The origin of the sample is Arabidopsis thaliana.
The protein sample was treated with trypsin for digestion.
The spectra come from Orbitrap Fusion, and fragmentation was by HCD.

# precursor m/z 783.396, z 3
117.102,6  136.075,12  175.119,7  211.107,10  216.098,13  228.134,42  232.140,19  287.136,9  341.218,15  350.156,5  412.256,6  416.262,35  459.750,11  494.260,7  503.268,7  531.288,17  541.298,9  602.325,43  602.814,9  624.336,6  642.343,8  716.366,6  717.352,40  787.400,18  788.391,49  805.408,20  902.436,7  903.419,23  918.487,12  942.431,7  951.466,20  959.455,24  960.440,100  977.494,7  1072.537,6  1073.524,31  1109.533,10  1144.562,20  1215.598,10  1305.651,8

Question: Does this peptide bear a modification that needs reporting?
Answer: Yes; deamidation on N17.

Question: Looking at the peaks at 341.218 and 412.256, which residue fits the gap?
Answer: That is a gap of 71.038, so it matches alanine (A) (residue mass 71.037).

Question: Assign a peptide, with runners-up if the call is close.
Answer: {"VQLAETYLSQAALGDAN[+0.9840]ADAIGR": 0.99}

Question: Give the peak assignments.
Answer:
Imm-Y: 136.08
y1: 175.12
b2-NH3: 211.11
int SQ: 216.10
b2: 228.13
y2: 232.14
int SQA: 287.14
b3: 341.22
b4: 412.26
y4: 416.26
y5: 531.29
b5: 541.30
y6: 602.33
b6-H2O: 624.34
b6: 642.34
y7: 717.35
b7-H2O: 787.40
y8: 788.39
b7: 805.41
y9: 903.42
b8: 918.49
y10-H2O: 942.43
y10: 960.44
y11: 1073.52
y12: 1144.56
y13: 1215.60

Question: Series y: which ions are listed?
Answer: y1, y2, y4, y5, y6, y7, y8, y9, y10, y11, y12 and y13.

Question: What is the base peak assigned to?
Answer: m/z 960.440 corresponds to y10, i.e. the last 10 residues (GDANADAIGR), charge 1+.

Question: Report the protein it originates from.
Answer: Ribulose bisphosphate carboxylase/oxygenase activase, chloroplastic (RCA, P10896), residues 410 to 432; the same sequence is also encoded elsewhere (other genes: 1).

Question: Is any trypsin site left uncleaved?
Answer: There are none.